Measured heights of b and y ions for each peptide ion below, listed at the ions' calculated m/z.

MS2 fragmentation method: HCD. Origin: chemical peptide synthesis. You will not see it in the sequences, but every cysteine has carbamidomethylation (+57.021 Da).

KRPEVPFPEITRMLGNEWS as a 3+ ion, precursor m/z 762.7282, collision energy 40
106.050 <26> "y1"
285.203 <62> "b2"
292.129 <38> "y2"
354.214 <55> "b6++"
427.748 <15> "b7++"
511.299 <66> "b4"
597.338 <15> "b10++"
610.367 <66> "b5"
707.420 <21> "b6"
725.912 <41> "b12++"
791.432 <22> "b13++"
847.974 <10> "b14++"
854.488 <80> "b7"
876.485 <26> "b15++"
933.506 <88> "b16++"
998.028 <100> "b17++"
1080.584 <26> "b9"

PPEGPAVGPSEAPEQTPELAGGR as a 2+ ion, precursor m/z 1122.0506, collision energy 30
175.119 <4> "y1"
195.113 <5> "b2"
232.140 <2> "y2"
289.162 <12> "y3"
324.155 <22> "b3"
360.199 <12> "y4"
381.177 <19> "b4"
473.283 <18> "y5"
478.230 <3> "b5"
549.267 <28> "b6"
648.335 <72> "b7"
699.378 <36> "y7"
705.357 <18> "b8"
769.876 <4> "y15++"
798.387 <3> "y16++"
800.426 <13> "y8"
847.921 <3> "y17++"
928.485 <15> "y9"
931.966 <15> "y19++"
960.477 <19> "y20++"
1018.484 <16> "b11"
1057.527 <2> "y10"
1073.524 <70> "y22++"
1089.521 <27> "b12"
1154.580 <56> "y11"
1225.617 <36> "y12"
1315.616 <4> "b14"
1354.660 <7> "y13"
1441.692 <3> "y14"
1443.675 <4> "b15"
1538.745 <33> "y15"
1544.723 <7> "b16"
1595.766 <100> "y16"
1694.834 <10> "y17"
1862.924 <3> "y19"
1919.946 <4> "y20"

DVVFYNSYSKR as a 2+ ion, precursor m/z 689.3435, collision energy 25
175.119 <8> "y1"
215.103 <82> "b2"
303.214 <2> "y2"
314.171 <69> "b3"
377.696 <1> "y6++"
390.246 <6> "y3"
459.227 <9> "y7++"
461.239 <18> "b4"
532.762 <69> "y8++"
553.309 <5> "y4"
582.296 <100> "y9++"
624.303 <5> "b5"
631.830 <12> "y10++"
640.341 <14> "y5"
738.346 <2> "b6"
754.384 <35> "y6"
825.378 <1> "b7"
917.448 <46> "y7"
988.441 <1> "b8"
1064.516 <54> "y8"
1075.473 <1> "b9"
1163.584 <15> "y9"
1203.568 <1> "b10"

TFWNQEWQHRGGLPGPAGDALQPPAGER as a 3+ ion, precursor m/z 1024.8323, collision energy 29
175.119 <10> "y1"
249.123 <20> "b2"
313.666 <3> "y6++"
435.203 <10> "b3"
529.273 <11> "y5"
549.246 <7> "b4"
626.326 <100> "y6"
639.826 <10> "y13++"
677.304 <9> "b5"
707.326 <9> "b10++"
716.863 <93> "y15++"
754.384 <20> "y7"
764.347 <27> "b12++"
773.405 <8> "y16++"
806.347 <5> "b6"
820.889 <44> "b13++"
867.468 <12> "y8"
869.416 <4> "b14++"
897.927 <11> "b15++"
908.477 <31> "y19++"
938.505 <48> "y9"
977.006 <41> "y20++"
981.972 <8> "b17++"
1010.482 <14> "b18++"
1041.035 <27> "y21++"
1053.532 <11> "y10"
1067.996 <15> "b19++"
1103.514 <8> "b20++"
1110.554 <18> "y11"
1134.075 <42> "y22++"
1160.056 <11> "b21++"
1181.591 <8> "y12"
1198.596 <21> "y23++"
1224.086 <23> "b22++"
1257.544 <7> "b9"
1262.626 <20> "y24++"
1278.644 <17> "y13"
1319.647 <26> "y25++"
1335.665 <15> "y14"
1412.687 <13> "y26++"
1432.718 <46> "y15"
1640.772 <27> "b13"

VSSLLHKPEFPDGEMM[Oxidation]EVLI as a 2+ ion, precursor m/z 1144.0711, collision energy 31
187.108 <4> "b2"
245.186 <15> "y2"
274.140 <10> "b3"
387.224 <11> "b4"
500.308 <13> "b5"
637.367 <56> "b6"
675.856 <9> "b12++"
765.462 <90> "b7"
768.888 <31> "b14++"
825.891 <7> "y14++"
834.409 <31> "b15++"
907.926 <41> "b16++"
972.448 <100> "b17++"
991.557 <17> "b9"
1021.982 <47> "b18++"
1078.524 <10> "b19++"
1138.625 <52> "b10"
1149.517 <7> "y10"
1350.705 <19> "b12"
1522.680 <5> "y13"
1536.769 <20> "b14"
1667.810 <13> "b15"

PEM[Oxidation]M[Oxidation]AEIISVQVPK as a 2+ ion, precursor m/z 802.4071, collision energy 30
147.113 <10> "y1"
227.103 <14> "b2"
244.166 <100> "y2"
343.234 <13> "y3"
374.138 <17> "b3"
471.293 <7> "y4"
521.173 <7> "b4"
570.361 <3> "y5"
592.211 <8> "b5"
657.393 <15> "y6"
689.359 <5> "y12++"
721.253 <16> "b6"
834.337 <19> "b7"
947.421 <13> "b8"
1012.604 <9> "y9"
1034.453 <4> "b9"
1083.641 <7> "y10"
1133.522 <2> "b10"
1230.676 <4> "y11"
1261.580 <4> "b11"
1360.649 <3> "b12"

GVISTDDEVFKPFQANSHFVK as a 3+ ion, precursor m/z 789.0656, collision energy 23
147.113 <2> "y1"
157.097 <10> "b2"
246.181 <2> "y2"
270.181 <16> "b3"
357.213 <8> "b4"
393.250 <1> "y3"
587.804 <9> "y10++"
617.341 <1> "y5"
651.851 <9> "y11++"
688.315 <1> "b7"
718.359 <1> "b13++"
725.385 <20> "y12++"
731.383 <6> "y6"
774.920 <8> "y13++"
802.421 <3> "y7"
817.357 <1> "b8"
839.441 <7> "y14++"
896.954 <13> "y15++"
916.426 <2> "b9"
930.479 <1> "y8"
954.468 <25> "y16++"
1004.992 <41> "y17++"
1048.508 <100> "y18++"
1060.508 <1> "b19++"
1063.494 <1> "b10"
1105.050 <30> "y19++"
1110.042 <1> "b20++"
1174.600 <13> "y10"
1302.695 <2> "y11"
1449.764 <2> "y12"

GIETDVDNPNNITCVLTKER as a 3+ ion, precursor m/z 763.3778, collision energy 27
171.113 <45> "b2"
175.119 <6> "y1"
300.155 <21> "b3"
304.162 <4> "y2"
323.698 <1> "y5++"
401.203 <7> "b4"
432.257 <3> "y3"
503.771 <4> "y8++"
516.230 <7> "b5"
533.304 <7> "y4"
560.313 <2> "y9++"
615.298 <8> "b6"
617.335 <4> "y10++"
646.388 <7> "y5"
674.356 <5> "y11++"
722.882 <98> "y12++"
730.325 <2> "b7"
745.457 <2> "y6"
779.904 <55> "y13++"
837.417 <91> "y14++"
844.368 <3> "b8"
886.952 <51> "y15++"
905.487 <7> "y7"
944.465 <67> "y16++"
994.989 <100> "y17++"
1006.535 <20> "y8"
1059.510 <66> "y18++"
1119.619 <4> "y9"
1233.662 <3> "y10"
1347.705 <2> "y11"
1444.758 <6> "y12"

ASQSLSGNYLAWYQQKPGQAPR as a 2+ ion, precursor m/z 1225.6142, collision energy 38
175.119 <9> "y1"
272.172 <15> "y2"
287.135 <6> "b3"
343.209 <10> "y3"
374.167 <16> "b4"
528.289 <5> "y5"
625.342 <100> "y6"
753.437 <14> "y7"
881.495 <16> "y8"
1009.554 <18> "y9"
1172.617 <36> "y10"
1358.696 <28> "y11"
1429.734 <29> "y12"
1542.818 <17> "y13"
1963.977 <7> "y17"

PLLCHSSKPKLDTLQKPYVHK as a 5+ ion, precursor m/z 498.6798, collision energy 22
147.113 <51> "y1"
211.144 <57> "b2"
284.172 <14> "y2"
311.163 <32> "b5++"
322.182 <96> "y5++"
354.679 <29> "b6++"
383.546 <61> "b10+++"
421.241 <47> "b11+++"
459.583 <71> "b12+++"
484.259 <34> "b4"
493.266 <98> "b13+++"
530.961 <52> "b14+++"
557.324 <70> "y9++"
573.647 <100> "b15+++"
574.816 <28> "b10++"
594.681 <36> "y15+++"
614.838 <30> "y10++"
616.345 <21> "b16+++"
623.691 <80> "y16+++"
643.356 <96> "y5"
669.378 <22> "y17+++"
671.380 <26> "y11++"
736.073 <21> "b19+++"
795.937 <19> "b14++"
859.967 <24> "b15++"

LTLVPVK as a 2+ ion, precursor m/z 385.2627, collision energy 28
147.113 <27> "y1"
215.139 <39> "b2"
246.181 <4> "y2"
343.234 <100> "y3"
442.302 <22> "y4"
555.386 <53> "y5"
656.434 <57> "y6"

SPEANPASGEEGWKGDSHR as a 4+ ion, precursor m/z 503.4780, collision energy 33
175.119 <12> "y1"
185.092 <4> "b2"
200.109 <1> "y3++"
312.178 <2> "y2"
314.135 <7> "b3"
350.180 <2> "y6++"
385.172 <6> "b4"
399.210 <16> "y3"
443.220 <2> "y7++"
471.731 <12> "y8++"
499.215 <100> "b5"
504.899 <3> "y14+++"
536.252 <12> "y9++"
571.258 <31> "y5"
596.267 <6> "b6"
600.773 <8> "y10++"
629.284 <21> "y11++"
667.305 <2> "b7"
672.800 <100> "y12++"
699.353 <21> "y6"
708.319 <7> "y13++"
756.845 <2> "y14++"
885.433 <4> "y7"
942.454 <11> "y8"
1071.497 <3> "y9"

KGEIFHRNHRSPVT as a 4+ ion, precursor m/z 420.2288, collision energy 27
110.071 <6> "imm H"
120.066 <99> "y1"
219.134 <2> "y2"
315.166 <3> "b3"
368.532 <2> "y9+++"
403.219 <2> "y4"
425.899 <7> "b10+++"
428.250 <9> "b4"
434.743 <2> "b7++"
454.909 <20> "b11+++"
455.250 <17> "y11+++"
483.765 <6> "y8++"
487.260 <16> "b12+++"
517.271 <24> "y13+++"
520.283 <100> "b13+++"
552.294 <34> "y9++"
559.320 <3> "y5"
560.294 <2> "b9++"
575.319 <3> "b5"
625.829 <14> "y10++"
682.371 <6> "y11++"

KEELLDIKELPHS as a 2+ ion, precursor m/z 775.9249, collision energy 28
243.109 <33> "y2"
258.145 <12> "b2"
340.162 <100> "y3"
387.187 <14> "b3"
453.246 <17> "y4"
500.271 <20> "b4"
526.293 <2> "y9++"
582.288 <14> "y5"
582.835 <2> "y10++"
606.348 <3> "b10++"
613.356 <24> "b5"
647.356 <14> "y11++"
654.874 <6> "b11++"
710.383 <36> "y6"
711.877 <17> "y12++"
723.404 <57> "b12++"
728.383 <34> "b6"
823.467 <30> "y7"
841.467 <23> "b7"
938.494 <36> "y8"
969.562 <7> "b8"
1051.578 <24> "y9"
1098.604 <13> "b9"
1164.662 <11> "y10"
1211.688 <41> "b10"
1293.705 <10> "y11"
1308.741 <4> "b11"
1422.747 <5> "y12"